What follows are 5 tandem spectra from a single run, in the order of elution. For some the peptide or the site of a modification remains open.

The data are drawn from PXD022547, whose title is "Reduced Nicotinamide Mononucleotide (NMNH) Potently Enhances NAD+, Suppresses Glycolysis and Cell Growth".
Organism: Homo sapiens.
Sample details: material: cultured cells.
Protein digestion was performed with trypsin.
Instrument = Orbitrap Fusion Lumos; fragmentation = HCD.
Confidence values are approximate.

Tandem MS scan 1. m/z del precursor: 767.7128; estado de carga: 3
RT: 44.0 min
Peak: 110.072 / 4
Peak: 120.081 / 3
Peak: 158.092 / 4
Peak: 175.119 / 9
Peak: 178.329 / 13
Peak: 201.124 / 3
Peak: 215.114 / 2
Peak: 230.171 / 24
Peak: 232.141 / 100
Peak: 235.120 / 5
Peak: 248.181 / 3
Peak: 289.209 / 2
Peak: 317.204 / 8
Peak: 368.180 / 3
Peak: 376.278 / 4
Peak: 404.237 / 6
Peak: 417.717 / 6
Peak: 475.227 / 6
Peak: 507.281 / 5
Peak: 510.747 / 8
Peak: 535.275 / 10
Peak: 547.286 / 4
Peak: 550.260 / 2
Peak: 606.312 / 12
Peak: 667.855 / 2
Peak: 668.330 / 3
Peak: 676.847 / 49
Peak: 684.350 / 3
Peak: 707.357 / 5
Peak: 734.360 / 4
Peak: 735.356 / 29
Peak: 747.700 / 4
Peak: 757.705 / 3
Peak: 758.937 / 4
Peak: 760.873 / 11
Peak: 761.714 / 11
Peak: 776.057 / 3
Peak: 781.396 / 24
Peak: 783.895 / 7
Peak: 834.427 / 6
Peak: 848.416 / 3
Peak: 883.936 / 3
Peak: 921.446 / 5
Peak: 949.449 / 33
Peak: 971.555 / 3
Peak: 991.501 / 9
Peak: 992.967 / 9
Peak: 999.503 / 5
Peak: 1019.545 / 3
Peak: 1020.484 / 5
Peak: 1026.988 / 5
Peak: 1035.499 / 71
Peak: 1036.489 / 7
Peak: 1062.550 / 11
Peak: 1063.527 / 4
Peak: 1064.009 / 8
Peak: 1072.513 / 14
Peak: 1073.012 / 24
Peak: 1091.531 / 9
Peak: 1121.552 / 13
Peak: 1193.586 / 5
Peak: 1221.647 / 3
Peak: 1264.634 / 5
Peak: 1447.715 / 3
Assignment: (tmt)-SSMAEVDAAMAARPHSIDGR
Posterior probability: 99%
Precursor mass error: -1.7 ppm
Species: Homo sapiens
Neutral mass: 2300.117 Da
Order not shown by the fragments: M10-R13, I17-D18
Labelled peaks:
Peak: 110.072 / 4 "H immonium"
Peak: 120.081 / 3 "?"
Peak: 158.092 / 4 "y1-NH3"
Peak: 175.119 / 9 "y1"
Peak: 178.329 / 13 "?"
Peak: 201.124 / 3 "int. SI"
Peak: 215.114 / 2 "y2-NH3"
Peak: 230.171 / 24 "whole tag"
Peak: 232.141 / 100 "y2"
Peak: 235.120 / 5 "int. PH"
Peak: 248.181 / 3 "?"
Peak: 289.209 / 2 "a1"
Peak: 317.204 / 8 "b1"
Peak: 368.180 / 3 "?"
Peak: 376.278 / 4 "?"
Peak: 404.237 / 6 "b2"
Peak: 417.717 / 6 "?"
Peak: 475.227 / 6 "?"
Peak: 507.281 / 5 "a3"
Peak: 510.747 / 8 "?"
Peak: 535.275 / 10 "b3"
Peak: 547.286 / 4 "y5"
Peak: 550.260 / 2 "int. PHSID"
Peak: 606.312 / 12 "b4"
Peak: 667.855 / 2 "?"
Peak: 668.330 / 3 "y13-NH3(2+)"
Peak: 676.847 / 49 "y13(2+)"
Peak: 684.350 / 3 "y6"
Peak: 707.357 / 5 "a5"
Peak: 734.360 / 4 "y14(2+)"
Peak: 735.356 / 29 "b5"
Peak: 747.700 / 4 "?"
Peak: 757.705 / 3 "?"
Peak: 758.937 / 4 "?"
Peak: 760.873 / 11 "b13(2+)"
Peak: 761.714 / 11 "prec-H2O(3+)"
Peak: 776.057 / 3 "?"
Peak: 781.396 / 24 "y7"
Peak: 783.895 / 7 "y15(2+)"
Peak: 834.427 / 6 "b6"
Peak: 848.416 / 3 "y16(2+)"
Peak: 883.936 / 3 "y17(2+)"
Peak: 921.446 / 5 "b16(2+)"
Peak: 949.449 / 33 "b7"
Peak: 971.555 / 3 "?"
Peak: 991.501 / 9 "y9-NH3"
Peak: 992.967 / 9 "y19(2+)"
Peak: 999.503 / 5 "?"
Peak: 1019.545 / 3 "?"
Peak: 1020.484 / 5 "b8"
Peak: 1026.988 / 5 "b18-NH3(2+)"
Peak: 1035.499 / 71 "b18(2+)"
Peak: 1036.489 / 7 "?"
Peak: 1062.550 / 11 "y10-NH3"
Peak: 1063.527 / 4 "a9"
Peak: 1064.009 / 8 "b19(2+)"
Peak: 1072.513 / 14 "?"
Peak: 1073.012 / 24 "?"
Peak: 1091.531 / 9 "b9"
Peak: 1121.552 / 13 "?"
Peak: 1193.586 / 5 "y11-NH3"
Peak: 1221.647 / 3 "?"
Peak: 1264.634 / 5 "y12-NH3"
Peak: 1447.715 / 3 "?"

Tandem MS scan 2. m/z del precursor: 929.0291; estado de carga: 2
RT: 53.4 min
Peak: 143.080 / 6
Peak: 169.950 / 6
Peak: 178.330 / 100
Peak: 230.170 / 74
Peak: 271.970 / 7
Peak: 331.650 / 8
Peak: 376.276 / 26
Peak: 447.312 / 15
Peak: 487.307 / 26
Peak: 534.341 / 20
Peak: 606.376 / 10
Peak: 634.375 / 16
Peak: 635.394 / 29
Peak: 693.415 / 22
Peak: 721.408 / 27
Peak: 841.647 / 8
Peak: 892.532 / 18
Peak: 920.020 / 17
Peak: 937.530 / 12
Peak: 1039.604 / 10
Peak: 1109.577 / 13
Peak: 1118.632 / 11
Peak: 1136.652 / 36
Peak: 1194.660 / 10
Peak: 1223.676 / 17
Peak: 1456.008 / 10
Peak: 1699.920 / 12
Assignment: K(tmt)EFSPFGSITSAK(tmt)
Posterior probability: 85%
Runners-up: (tmt)-KEFSPFGSITSAK(tmt) (10%)
Localization is not certain.
Precursor mass error: -0.7 ppm
Species: Homo sapiens
Neutral mass: 1856.044 Da
Order not shown by the fragments: K1-E2, G7-S8
Labelled peaks for the leading candidate:
Peak: 143.080 / 6 "?"
Peak: 169.950 / 6 "?"
Peak: 178.330 / 100 "?"
Peak: 230.170 / 74 "whole tag"
Peak: 271.970 / 7 "?"
Peak: 331.650 / 8 "?"
Peak: 376.276 / 26 "y1"
Peak: 447.312 / 15 "y2"
Peak: 487.307 / 26 "b2"
Peak: 534.341 / 20 "y3"
Peak: 606.376 / 10 "a3"
Peak: 634.375 / 16 "b3"
Peak: 635.394 / 29 "y4"
Peak: 693.415 / 22 "a4"
Peak: 721.408 / 27 "b4"
Peak: 841.647 / 8 "?"
Peak: 892.532 / 18 "y7"
Peak: 920.020 / 17 "prec-H2O(2+)"
Peak: 937.530 / 12 "?"
Peak: 1039.604 / 10 "y8"
Peak: 1109.577 / 13 "b8"
Peak: 1118.632 / 11 "y9-H2O"
Peak: 1136.652 / 36 "y9"
Peak: 1194.660 / 10 "?"
Peak: 1223.676 / 17 "y10"
Peak: 1456.008 / 10 "?"
Peak: 1699.920 / 12 "?"

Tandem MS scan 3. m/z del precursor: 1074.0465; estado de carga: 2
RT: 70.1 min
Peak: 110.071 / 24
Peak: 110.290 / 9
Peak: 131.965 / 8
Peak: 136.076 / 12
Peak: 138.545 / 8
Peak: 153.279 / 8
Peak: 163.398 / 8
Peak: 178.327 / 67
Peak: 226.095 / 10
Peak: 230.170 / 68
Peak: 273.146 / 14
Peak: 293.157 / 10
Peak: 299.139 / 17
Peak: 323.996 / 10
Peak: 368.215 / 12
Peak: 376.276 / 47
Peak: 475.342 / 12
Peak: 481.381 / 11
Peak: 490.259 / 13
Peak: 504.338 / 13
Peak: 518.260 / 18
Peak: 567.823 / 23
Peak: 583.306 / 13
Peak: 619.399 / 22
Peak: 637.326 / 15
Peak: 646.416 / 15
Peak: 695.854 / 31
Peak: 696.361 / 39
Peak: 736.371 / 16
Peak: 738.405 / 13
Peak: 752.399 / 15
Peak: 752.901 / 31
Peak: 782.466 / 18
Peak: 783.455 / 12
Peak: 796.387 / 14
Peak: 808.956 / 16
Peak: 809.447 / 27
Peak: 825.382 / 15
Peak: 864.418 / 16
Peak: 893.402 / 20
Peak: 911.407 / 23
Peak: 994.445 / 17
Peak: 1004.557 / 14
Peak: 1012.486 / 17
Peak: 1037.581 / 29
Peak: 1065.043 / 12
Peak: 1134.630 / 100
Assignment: (tmt)-GC(cam)AFAQFMTQEAAQK(tmt) selected as M+1
Posterior probability: 99%
Species: Homo sapiens
Neutral mass: 2146.078 Da (M+1 peak)
Order not shown by the fragments: G1-A3, F4-A5, F7-M8, T9-E11
Labelled peaks:
Peak: 110.071 / 24 "?"
Peak: 110.290 / 9 "?"
Peak: 131.965 / 8 "?"
Peak: 136.076 / 12 "?"
Peak: 138.545 / 8 "?"
Peak: 153.279 / 8 "?"
Peak: 163.398 / 8 "?"
Peak: 178.327 / 67 "?"
Peak: 226.095 / 10 "?"
Peak: 230.170 / 68 "whole tag"
Peak: 273.146 / 14 "?"
Peak: 293.157 / 10 "?"
Peak: 299.139 / 17 "?"
Peak: 323.996 / 10 "?"
Peak: 368.215 / 12 "?"
Peak: 376.276 / 47 "y1"
Peak: 475.342 / 12 "?"
Peak: 481.381 / 11 "?"
Peak: 490.259 / 13 "a3"
Peak: 504.338 / 13 "y2"
Peak: 518.260 / 18 "b3"
Peak: 567.823 / 23 "?"
Peak: 583.306 / 13 "?"
Peak: 619.399 / 22 "?"
Peak: 637.326 / 15 "?"
Peak: 646.416 / 15 "y4"
Peak: 695.854 / 31 "?"
Peak: 696.361 / 39 "?"
Peak: 736.371 / 16 "b5"
Peak: 738.405 / 13 "?"
Peak: 752.399 / 15 "?"
Peak: 752.901 / 31 "?"
Peak: 782.466 / 18 "?"
Peak: 783.455 / 12 "?"
Peak: 796.387 / 14 "?"
Peak: 808.956 / 16 "?"
Peak: 809.447 / 27 "?"
Peak: 825.382 / 15 "?"
Peak: 864.418 / 16 "b6"
Peak: 893.402 / 20 "?"
Peak: 911.407 / 23 "?"
Peak: 994.445 / 17 "?"
Peak: 1004.557 / 14 "y7"
Peak: 1012.486 / 17 "?"
Peak: 1037.581 / 29 "?"
Peak: 1065.043 / 12 "prec-NH3(2+)"
Peak: 1134.630 / 100 "?"

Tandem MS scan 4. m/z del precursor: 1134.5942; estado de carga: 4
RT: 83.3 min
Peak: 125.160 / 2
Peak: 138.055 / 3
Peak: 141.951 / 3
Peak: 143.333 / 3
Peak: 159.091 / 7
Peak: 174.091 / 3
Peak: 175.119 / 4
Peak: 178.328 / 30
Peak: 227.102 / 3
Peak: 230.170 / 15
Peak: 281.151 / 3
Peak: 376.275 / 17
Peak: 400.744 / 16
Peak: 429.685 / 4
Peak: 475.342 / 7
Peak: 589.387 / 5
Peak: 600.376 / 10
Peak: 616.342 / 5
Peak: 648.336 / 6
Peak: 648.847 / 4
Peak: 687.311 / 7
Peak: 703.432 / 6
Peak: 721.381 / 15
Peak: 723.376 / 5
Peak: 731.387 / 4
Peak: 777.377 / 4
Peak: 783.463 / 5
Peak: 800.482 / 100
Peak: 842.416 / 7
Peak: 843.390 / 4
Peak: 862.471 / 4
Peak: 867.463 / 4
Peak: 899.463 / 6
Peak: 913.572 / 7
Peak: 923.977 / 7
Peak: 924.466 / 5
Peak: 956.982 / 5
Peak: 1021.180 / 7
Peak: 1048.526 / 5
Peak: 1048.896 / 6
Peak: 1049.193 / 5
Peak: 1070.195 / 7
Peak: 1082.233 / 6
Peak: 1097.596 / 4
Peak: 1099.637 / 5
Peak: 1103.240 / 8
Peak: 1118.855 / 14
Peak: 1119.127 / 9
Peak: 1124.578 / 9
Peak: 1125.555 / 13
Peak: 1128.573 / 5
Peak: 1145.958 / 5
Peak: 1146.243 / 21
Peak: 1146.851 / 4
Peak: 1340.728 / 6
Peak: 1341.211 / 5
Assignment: (tmt)-M(ox)SMK(tmt)EVDEQMLNVQNK(tmt)NSSYFVEWIPNNVK(tmt) selected as M+1
Posterior probability: 50%
Runners-up: (tmt)-MSM(ox)K(tmt)EVDEQMLNVQNK(tmt)NSSYFVEWIPNNVK(tmt) selected as M+1 (30%); (tmt)-MSMK(tmt)EVDEQM(ox)LNVQNK(tmt)NSSYFVEWIPNNVK(tmt) selected as M+1 (5%)
Localization is not certain.
Neutral mass: 4534.348 Da (M+1 peak)
Labelled peaks for the leading candidate:
Peak: 125.160 / 2 "?"
Peak: 138.055 / 3 "?"
Peak: 141.951 / 3 "?"
Peak: 143.333 / 3 "?"
Peak: 159.091 / 7 "W immonium"
Peak: 174.091 / 3 "?"
Peak: 175.119 / 4 "?"
Peak: 178.328 / 30 "?"
Peak: 227.102 / 3 "?"
Peak: 230.170 / 15 "whole tag"
Peak: 281.151 / 3 "?"
Peak: 376.275 / 17 "y1"
Peak: 400.744 / 16 "y5(2+)"
Peak: 429.685 / 4 "?"
Peak: 475.342 / 7 "y2"
Peak: 589.387 / 5 "y3"
Peak: 600.376 / 10 "?"
Peak: 616.342 / 5 "?"
Peak: 648.336 / 6 "b7(2+)"
Peak: 648.847 / 4 "?"
Peak: 687.311 / 7 "?"
Peak: 703.432 / 6 "y4"
Peak: 721.381 / 15 "?"
Peak: 723.376 / 5 "?"
Peak: 731.387 / 4 "?"
Peak: 777.377 / 4 "?"
Peak: 783.463 / 5 "y5-NH3"
Peak: 800.482 / 100 "y5"
Peak: 842.416 / 7 "b10(2+)"
Peak: 843.390 / 4 "?"
Peak: 862.471 / 4 "?"
Peak: 867.463 / 4 "?"
Peak: 899.463 / 6 "?"
Peak: 913.572 / 7 "y6"
Peak: 923.977 / 7 "?"
Peak: 924.466 / 5 "?"
Peak: 956.982 / 5 "?"
Peak: 1021.180 / 7 "?"
Peak: 1048.526 / 5 "?"
Peak: 1048.896 / 6 "?"
Peak: 1049.193 / 5 "?"
Peak: 1070.195 / 7 "?"
Peak: 1082.233 / 6 "?"
Peak: 1097.596 / 4 "?"
Peak: 1099.637 / 5 "y7"
Peak: 1103.240 / 8 "?"
Peak: 1118.855 / 14 "?"
Peak: 1119.127 / 9 "?"
Peak: 1124.578 / 9 "?"
Peak: 1125.555 / 13 "?"
Peak: 1128.573 / 5 "?"
Peak: 1145.958 / 5 "?"
Peak: 1146.243 / 21 "?"
Peak: 1146.851 / 4 "?"
Peak: 1340.728 / 6 "?"
Peak: 1341.211 / 5 "?"

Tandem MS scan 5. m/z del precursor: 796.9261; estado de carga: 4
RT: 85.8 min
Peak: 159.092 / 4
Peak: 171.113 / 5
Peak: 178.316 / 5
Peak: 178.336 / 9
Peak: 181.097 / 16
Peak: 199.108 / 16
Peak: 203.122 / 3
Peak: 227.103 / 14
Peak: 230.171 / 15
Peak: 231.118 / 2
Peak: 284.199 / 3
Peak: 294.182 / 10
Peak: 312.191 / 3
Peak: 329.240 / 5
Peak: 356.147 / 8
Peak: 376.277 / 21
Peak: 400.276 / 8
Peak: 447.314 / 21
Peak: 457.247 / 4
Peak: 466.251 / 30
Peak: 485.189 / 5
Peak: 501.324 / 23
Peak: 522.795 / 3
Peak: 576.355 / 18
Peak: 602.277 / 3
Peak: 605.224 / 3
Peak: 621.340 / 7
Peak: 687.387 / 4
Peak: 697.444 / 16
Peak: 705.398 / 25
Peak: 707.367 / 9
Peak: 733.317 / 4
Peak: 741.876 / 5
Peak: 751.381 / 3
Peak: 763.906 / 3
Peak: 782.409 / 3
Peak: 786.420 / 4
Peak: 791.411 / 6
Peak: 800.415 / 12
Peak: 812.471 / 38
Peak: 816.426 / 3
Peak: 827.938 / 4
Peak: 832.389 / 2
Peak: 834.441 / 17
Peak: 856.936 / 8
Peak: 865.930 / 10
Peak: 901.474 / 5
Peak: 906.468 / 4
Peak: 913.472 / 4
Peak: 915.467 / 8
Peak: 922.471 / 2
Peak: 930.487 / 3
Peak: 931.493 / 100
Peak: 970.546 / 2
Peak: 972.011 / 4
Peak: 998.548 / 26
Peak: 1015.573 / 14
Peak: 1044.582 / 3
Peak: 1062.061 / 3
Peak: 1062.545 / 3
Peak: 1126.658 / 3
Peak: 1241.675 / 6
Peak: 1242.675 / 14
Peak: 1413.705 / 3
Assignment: VATPVDWK(tmt)DGDSVMVLPTIPEEEAK(tmt)
Posterior probability: 99%
Precursor mass error: -0.8 ppm
Species: Homo sapiens
Neutral mass: 3183.675 Da
Order not shown by the fragments: V1-A2, T3-V5, D6-K8, G10-D11, S12-V13, P17-T18
Labelled peaks:
Peak: 159.092 / 4 "W immonium"
Peak: 171.113 / 5 "b2"
Peak: 178.316 / 5 "?"
Peak: 178.336 / 9 "?"
Peak: 181.097 / 16 "int. TP-H2O"
Peak: 199.108 / 16 "int. TP"
Peak: 203.122 / 3 "int. VM-CO"
Peak: 227.103 / 14 "int. PE"
Peak: 230.171 / 15 "whole tag"
Peak: 231.118 / 2 "int. VM"
Peak: 284.199 / 3 "?"
Peak: 294.182 / 10 "int. LPT-H2O"
Peak: 312.191 / 3 "int. LPT"
Peak: 329.240 / 5 "?"
Peak: 356.147 / 8 "int. PEE"
Peak: 376.277 / 21 "y1"
Peak: 400.276 / 8 "?"
Peak: 447.314 / 21 "y2"
Peak: 457.247 / 4 "y6-H2O(2+)"
Peak: 466.251 / 30 "y6(2+)"
Peak: 485.189 / 5 "int. PEEE"
Peak: 501.324 / 23 "?"
Peak: 522.795 / 3 "y7(2+)"
Peak: 576.355 / 18 "y3"
Peak: 602.277 / 3 "?"
Peak: 605.224 / 3 "?"
Peak: 621.340 / 7 "b9(2+)"
Peak: 687.387 / 4 "y4-H2O"
Peak: 697.444 / 16 "?"
Peak: 705.398 / 25 "y4"
Peak: 707.367 / 9 "b11(2+)"
Peak: 733.317 / 4 "?"
Peak: 741.876 / 5 "b12-H2O(2+)"
Peak: 751.381 / 3 "b7-H2O"
Peak: 763.906 / 3 "?"
Peak: 782.409 / 3 "?"
Peak: 786.420 / 4 "?"
Peak: 791.411 / 6 "b13-H2O(2+)"
Peak: 800.415 / 12 "b13(2+)"
Peak: 812.471 / 38 "?"
Peak: 816.426 / 3 "y5-H2O"
Peak: 827.938 / 4 "?"
Peak: 832.389 / 2 "?"
Peak: 834.441 / 17 "y5"
Peak: 856.936 / 8 "b14-H2O(2+)"
Peak: 865.930 / 10 "b14(2+)"
Peak: 901.474 / 5 "?"
Peak: 906.468 / 4 "y20(3+)"
Peak: 913.472 / 4 "y6-H2O"
Peak: 915.467 / 8 "b15(2+)"
Peak: 922.471 / 2 "?"
Peak: 930.487 / 3 "?"
Peak: 931.493 / 100 "y6"
Peak: 970.546 / 2 "?"
Peak: 972.011 / 4 "b16(2+)"
Peak: 998.548 / 26 "?"
Peak: 1015.573 / 14 "?"
Peak: 1044.582 / 3 "y7"
Peak: 1062.061 / 3 "b18-H2O(2+)"
Peak: 1062.545 / 3 "b18-NH3(2+)"
Peak: 1126.658 / 3 "b8"
Peak: 1241.675 / 6 "b9"
Peak: 1242.675 / 14 "y9"
Peak: 1413.705 / 3 "b11"